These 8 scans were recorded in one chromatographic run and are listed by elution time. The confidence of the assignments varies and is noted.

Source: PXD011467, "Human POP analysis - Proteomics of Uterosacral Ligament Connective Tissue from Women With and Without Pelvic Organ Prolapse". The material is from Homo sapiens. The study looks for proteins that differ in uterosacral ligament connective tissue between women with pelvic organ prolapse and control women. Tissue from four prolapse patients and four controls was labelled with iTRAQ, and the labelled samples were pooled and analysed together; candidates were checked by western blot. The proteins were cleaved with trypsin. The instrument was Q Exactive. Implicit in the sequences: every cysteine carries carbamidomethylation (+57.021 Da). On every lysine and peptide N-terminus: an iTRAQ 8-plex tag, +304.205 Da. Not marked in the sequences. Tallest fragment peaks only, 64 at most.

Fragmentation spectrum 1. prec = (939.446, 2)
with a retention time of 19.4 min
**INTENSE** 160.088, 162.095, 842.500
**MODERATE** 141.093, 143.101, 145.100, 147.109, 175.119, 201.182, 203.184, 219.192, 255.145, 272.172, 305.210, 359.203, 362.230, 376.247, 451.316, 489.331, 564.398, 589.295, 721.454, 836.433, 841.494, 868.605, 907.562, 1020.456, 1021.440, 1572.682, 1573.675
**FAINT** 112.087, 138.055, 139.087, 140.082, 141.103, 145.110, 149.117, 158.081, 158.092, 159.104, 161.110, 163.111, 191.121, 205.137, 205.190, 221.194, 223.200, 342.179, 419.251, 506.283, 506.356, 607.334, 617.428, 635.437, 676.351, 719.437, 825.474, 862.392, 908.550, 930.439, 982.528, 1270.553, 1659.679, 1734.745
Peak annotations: 362.230 = b(1) | 175.119 = y(1) | 359.203 = y(3) | 255.145 = y(2)-NH3 | 589.295 = y(5) | 305.210 = whole tag | 1020.456 = y(10) | 272.172 = y(2) | 419.251 = b(2) | 506.283 = b(3) | 1270.553 = y(12) | 342.179 = y(3)-NH3 | 607.334 = b(4) | 862.392 = y(8) | 676.351 = b(5)-H2O | 112.087 = imm(R-NH3) | 930.439 = prec-NH3++ | 158.092 = y(1)-NH3
Candidates:
1. GGSTSYGTGSETESPR with an M+1 precursor - near certain
Mods: only the fixed ones | Precursor neutral mass: 1876.877 Da (M+1 peak) | Order not fixed by the main ion series: S5-Y6, G7-T8, G9-E11, T12-E13

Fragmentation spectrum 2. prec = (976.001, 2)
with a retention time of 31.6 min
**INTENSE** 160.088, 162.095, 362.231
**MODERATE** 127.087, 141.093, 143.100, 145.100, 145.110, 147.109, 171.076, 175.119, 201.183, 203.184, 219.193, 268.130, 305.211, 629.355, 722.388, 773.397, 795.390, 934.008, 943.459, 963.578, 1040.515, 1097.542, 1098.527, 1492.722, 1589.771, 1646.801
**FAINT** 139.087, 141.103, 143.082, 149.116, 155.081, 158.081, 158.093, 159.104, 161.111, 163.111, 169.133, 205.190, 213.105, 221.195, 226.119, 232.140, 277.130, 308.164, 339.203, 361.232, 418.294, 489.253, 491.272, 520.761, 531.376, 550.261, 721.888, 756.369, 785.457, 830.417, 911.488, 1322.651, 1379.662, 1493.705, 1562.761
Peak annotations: 362.231 = b(1) | 795.390 = y(16)++ | 1097.542 = y(11) | 1040.515 = y(10) | 175.119 = y(1) | 943.459 = y(9) | 1492.722 = y(15) | 773.397 = y(7) | 1589.771 = y(16) | 268.130 = int(PP[+15.9949]G) | 629.355 = b(4) | 305.211 = whole tag | 1322.651 = y(13) | 1379.662 = y(14) | 830.417 = y(8) | 520.761 = y(10)++ | 756.369 = y(7)-NH3 | 550.261 = int(PP[+15.9949]GPQG) | 158.093 = y(1)-NH3 | 911.488 = b(7)
Candidates:
1. GPP[+15.9949]GPQGPP[+15.9949]GPP[+15.9949]GPSFR - likely
Precursor neutral mass: 1949.987 Da

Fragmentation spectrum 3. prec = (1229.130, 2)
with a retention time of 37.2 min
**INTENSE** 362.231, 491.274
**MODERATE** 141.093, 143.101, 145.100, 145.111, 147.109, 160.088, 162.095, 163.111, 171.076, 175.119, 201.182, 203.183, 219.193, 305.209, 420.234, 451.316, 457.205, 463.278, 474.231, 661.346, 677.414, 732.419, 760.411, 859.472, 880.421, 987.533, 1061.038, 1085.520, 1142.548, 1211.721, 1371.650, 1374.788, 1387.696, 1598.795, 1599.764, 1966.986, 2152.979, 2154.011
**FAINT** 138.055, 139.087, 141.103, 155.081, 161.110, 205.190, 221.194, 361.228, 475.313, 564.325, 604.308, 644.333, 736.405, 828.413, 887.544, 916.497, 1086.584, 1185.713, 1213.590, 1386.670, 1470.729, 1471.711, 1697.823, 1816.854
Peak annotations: 491.274 = b(2) | 362.231 = b(1) | 463.278 = a(2) | 175.119 = y(1) | 760.411 = b(5) | 1966.986 = y(22) | 474.231 = y(4) | 732.419 = a(5) | 1598.795 = y(18) | 1371.650 = y(15) | 661.346 = b(4) | 859.472 = b(6) | 1085.520 = y(11) | 1142.548 = y(12) | 987.533 = b(8) | 171.076 = int(P[+15.9949]G) | 457.205 = y(4)-NH3 | 1697.823 = y(19) | 828.413 = y(8) | 916.497 = b(7) | 1470.729 = y(16) | 1213.590 = y(13) | 155.081 = int(GP) | 644.333 = y(6)
Candidates:
1. GEP[+15.9949]GVVGAVGTAGP[+15.9949]SGPSGLP[+15.9949]GER - likely
2. GEP[+15.9949]GVVGAVGTAGPSGP[+15.9949]SGLP[+15.9949]GER - long shot
Precursor neutral mass: 2456.245 Da

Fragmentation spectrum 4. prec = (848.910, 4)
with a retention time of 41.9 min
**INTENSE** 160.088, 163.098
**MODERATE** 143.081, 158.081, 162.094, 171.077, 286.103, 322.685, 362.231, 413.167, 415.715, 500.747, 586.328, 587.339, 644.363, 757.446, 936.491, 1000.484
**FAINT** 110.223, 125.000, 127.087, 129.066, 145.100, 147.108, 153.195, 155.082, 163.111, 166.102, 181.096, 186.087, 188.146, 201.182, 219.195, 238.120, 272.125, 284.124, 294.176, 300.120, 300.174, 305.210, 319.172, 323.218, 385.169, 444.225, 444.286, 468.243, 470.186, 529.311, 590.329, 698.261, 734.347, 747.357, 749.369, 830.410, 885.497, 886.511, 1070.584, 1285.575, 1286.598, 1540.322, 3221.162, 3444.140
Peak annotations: 160.088 = y(3)++ | 500.747 = y(10)++ | 936.491 = y(10)-CH4SO | 413.167 = int(P[+15.9949]GEP[+15.9949]) | 286.103 = int(P[+15.9949]GD) | 1000.484 = y(10) | 644.363 = b(4) | 362.231 = b(1) | 587.339 = b(3) | 586.328 = y(6) | 171.077 = int(GP[+15.9949]) | 757.446 = b(5) | 415.715 = y(8)++ | 143.081 = int(GP[+15.9949]-CO) | 885.497 = b(6) | 300.120 = int(P[+15.9949]GE) | 529.311 = y(5) | 830.410 = y(8) | 186.087 = int(QG) | 305.210 = whole tag | 1070.584 = b(8) | 1285.575 = y(13) | 444.225 = y(9)++ | 319.172 = y(3) | 127.087 = int(GP-CO) | 129.066 = int(GA) | 470.186 = int(P[+15.9949]GEP[+15.9949]G) | 155.082 = int(GP) | 272.125 = int(GP[+15.9949]T)
Candidates:
1. GPQGLQGQQGGAGP[+15.9949]TGPP[+15.9949]GEP[+15.9949]GDP[+15.9949]GPM[+15.9949]GPIGSR - long shot
2. GPQGLQGQQGGAGPTGP[+15.9949]P[+15.9949]GEP[+15.9949]GDP[+15.9949]GPM[+15.9949]GPIGSR - long shot
3. GPQGLQGQQGGAGP[+15.9949]TGPP[+15.9949]GEP[+15.9949]GDP[+15.9949]GP[+15.9949]MGPIGSR - long shot
4. GPQGLQGQQGGAGPTGP[+15.9949]P[+15.9949]GEP[+15.9949]GDP[+15.9949]GP[+15.9949]MGPIGSR - long shot
Precursor neutral mass: 3391.611 Da

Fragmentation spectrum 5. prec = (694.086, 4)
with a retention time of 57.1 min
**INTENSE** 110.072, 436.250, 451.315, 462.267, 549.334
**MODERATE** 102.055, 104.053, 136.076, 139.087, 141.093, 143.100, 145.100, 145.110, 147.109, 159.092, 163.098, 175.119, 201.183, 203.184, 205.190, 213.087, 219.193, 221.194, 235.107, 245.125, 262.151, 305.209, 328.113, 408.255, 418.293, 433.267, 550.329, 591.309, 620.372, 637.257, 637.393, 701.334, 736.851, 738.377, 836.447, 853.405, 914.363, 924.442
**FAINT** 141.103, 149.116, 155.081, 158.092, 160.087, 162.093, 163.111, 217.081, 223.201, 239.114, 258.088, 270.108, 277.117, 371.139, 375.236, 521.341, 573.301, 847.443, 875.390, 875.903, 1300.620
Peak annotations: 436.250 = b(1) | 462.267 = y(4) | 110.072 = imm(H) | 549.334 = b(2) | 853.405 = y(7) | 738.377 = y(6) | 136.076 = imm(Y) | 591.309 = y(5) | 175.119 = y(1) | 836.447 = b(5) | 620.372 = b(3) | 235.107 = int(AY) | 924.442 = y(8) | 736.851 = b(11)++ | 408.255 = a(1) | 213.087 = int(DP) | 262.151 = y(2) | 104.053 = imm(M) | 701.334 = b(10)++ | 245.125 = y(2)-NH3 | 637.257 = int(PDDTHA) | 328.113 = int(DPD) | 102.055 = imm(E) | 375.236 = y(3) | 158.092 = y(1)-NH3 | 573.301 = y(5)-H2O | 217.081 = int(TD) | 521.341 = a(2) | 277.117 = int(FE) | 1300.620 = y(11) | 239.114 = int(TH)
Candidates:
1. MIATDPDDTHAYNVADFESLSR with an M+1 precursor - near certain
Mods: only the fixed ones | Precursor neutral mass: 2772.315 Da (M+1 peak) | Order not fixed by the main ion series: T4-D5, P6-H10, Y12-V14

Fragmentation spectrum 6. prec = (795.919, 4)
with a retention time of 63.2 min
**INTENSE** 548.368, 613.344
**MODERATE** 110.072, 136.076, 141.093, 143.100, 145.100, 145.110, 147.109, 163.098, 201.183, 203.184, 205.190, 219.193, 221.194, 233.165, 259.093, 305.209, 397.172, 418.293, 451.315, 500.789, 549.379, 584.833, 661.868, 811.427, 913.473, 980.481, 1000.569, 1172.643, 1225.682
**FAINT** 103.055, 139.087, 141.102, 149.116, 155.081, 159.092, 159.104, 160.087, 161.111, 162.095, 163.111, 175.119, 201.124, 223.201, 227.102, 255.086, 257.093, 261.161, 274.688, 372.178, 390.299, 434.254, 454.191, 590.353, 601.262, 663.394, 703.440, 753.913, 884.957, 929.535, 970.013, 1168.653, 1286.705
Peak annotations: 548.368 = y(2) | 613.344 = b(9)++ | 451.315 = y(1) | 913.473 = b(15)++ | 811.427 = b(13)++ | 305.209 = whole tag | 584.833 = b(8)++ | 1000.569 = b(6) | 397.172 = int(PPSD) | 1225.682 = b(9) | 500.789 = b(6)++ | 980.481 = y(6) | 233.165 = int(LF-CO) | 661.868 = b(10)++ | 274.688 = y(2)++ | 434.254 = b(1) | 601.262 = int(PPSDFG) | 970.013 = b(16)++ | 1168.653 = b(8) | 929.535 = b(5) | 703.440 = b(3) | 201.124 = int(LS) | 884.957 = b(14)++ | 753.913 = b(12)++ | 590.353 = b(2) | 155.081 = int(GP) | 227.102 = int(PE) | 663.394 = y(3) | 261.161 = int(LF)
Candidates:
1. ERIPEAPAGPPSDFGLFLSDDDPK with an M+2 precursor - near certain
Mods: only the fixed ones | Precursor neutral mass: 3179.647 Da (M+2 peak) | Order not fixed by the main ion series: P4-E5, P7-A8, P11-S12, F17-L18, S19-D21

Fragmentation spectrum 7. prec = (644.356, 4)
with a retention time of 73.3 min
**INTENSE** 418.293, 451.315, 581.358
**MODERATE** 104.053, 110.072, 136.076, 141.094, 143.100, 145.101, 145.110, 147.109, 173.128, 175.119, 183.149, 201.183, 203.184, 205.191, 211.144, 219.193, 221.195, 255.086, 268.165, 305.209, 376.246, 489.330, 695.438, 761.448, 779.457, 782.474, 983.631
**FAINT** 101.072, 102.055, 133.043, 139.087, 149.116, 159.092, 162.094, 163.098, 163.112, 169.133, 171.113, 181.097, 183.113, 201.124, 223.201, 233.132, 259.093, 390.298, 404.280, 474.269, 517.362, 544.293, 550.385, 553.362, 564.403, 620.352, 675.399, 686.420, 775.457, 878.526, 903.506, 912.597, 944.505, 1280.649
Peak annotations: 451.315 = y(1) | 418.293 = b(1) | 581.358 = b(2) | 136.076 = imm(Y) | 305.209 = whole tag | 268.165 = int(PLG) | 104.053 = imm(M) | 782.474 = y(4) | 761.448 = b(4)-H2O | 779.457 = b(4) | 695.438 = y(3) | 878.526 = b(5) | 553.362 = a(2) | 101.072 = imm(Q) | 390.298 = a(1) | 1280.649 = b(8) | 133.043 = imm(C(cam))
Candidates:
1. IYPTVNCQPLGMISLMK with an M+1 precursor - very likely
Mods: only the fixed ones | Precursor neutral mass: 2573.395 Da (M+1 peak) | Order not fixed by the main ion series: P3-T4, N6-Q8, P9-I13, L15-M16

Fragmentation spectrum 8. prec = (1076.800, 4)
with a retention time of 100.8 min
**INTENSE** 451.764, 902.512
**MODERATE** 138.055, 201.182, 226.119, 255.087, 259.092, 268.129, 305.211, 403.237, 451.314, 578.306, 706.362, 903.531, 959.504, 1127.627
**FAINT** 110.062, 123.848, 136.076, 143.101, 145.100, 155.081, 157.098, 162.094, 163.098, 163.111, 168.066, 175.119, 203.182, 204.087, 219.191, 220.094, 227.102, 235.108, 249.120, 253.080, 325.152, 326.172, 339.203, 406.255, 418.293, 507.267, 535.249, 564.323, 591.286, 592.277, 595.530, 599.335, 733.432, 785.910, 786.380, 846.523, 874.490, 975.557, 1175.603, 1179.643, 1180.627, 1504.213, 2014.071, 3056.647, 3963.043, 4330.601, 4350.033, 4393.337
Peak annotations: no ion series assigned
Candidates: not identified
Precursor neutral mass: 4303.171 Da